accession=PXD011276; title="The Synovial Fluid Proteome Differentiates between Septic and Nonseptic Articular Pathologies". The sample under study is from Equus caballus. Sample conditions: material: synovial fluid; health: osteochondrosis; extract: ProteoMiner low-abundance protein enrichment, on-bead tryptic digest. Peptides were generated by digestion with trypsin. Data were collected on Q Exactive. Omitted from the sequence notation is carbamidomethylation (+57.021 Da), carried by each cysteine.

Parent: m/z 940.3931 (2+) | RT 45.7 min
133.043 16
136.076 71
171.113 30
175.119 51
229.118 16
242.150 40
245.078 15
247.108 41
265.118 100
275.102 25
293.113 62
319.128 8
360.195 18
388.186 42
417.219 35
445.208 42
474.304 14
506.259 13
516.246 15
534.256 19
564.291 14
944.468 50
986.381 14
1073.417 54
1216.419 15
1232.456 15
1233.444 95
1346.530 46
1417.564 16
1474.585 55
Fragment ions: nothing assigned
Proposed peptides: none found